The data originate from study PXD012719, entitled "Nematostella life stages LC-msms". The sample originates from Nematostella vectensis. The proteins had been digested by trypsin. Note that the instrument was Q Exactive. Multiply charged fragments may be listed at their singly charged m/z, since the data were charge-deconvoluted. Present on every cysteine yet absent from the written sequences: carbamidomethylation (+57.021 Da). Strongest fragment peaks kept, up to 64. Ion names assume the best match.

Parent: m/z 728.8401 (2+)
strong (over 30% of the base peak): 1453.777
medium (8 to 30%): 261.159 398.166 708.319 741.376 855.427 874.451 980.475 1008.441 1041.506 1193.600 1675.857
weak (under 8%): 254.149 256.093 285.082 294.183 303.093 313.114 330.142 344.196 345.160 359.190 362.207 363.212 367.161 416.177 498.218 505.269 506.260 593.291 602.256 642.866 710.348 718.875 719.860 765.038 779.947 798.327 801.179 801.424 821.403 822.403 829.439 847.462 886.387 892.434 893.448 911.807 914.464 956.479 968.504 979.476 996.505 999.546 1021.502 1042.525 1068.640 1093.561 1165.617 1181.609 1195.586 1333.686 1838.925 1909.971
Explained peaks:
y3+ +DPK 359.190
y7+ 741.376
y8+ +N 855.427
y9+ +W 1041.506
b3+ +[Carbamyl]-DGS 303.093
b4+ +L 416.177
b5+ +W 602.256
b3-H2O+ 285.082
b4-H2O+ 398.166
Potential peptides:
1) [Carbamyl]-DGSLWNPDGIDPK, 40%
2) something unlisted, 60%
Precursor neutral mass: 1455.666 Da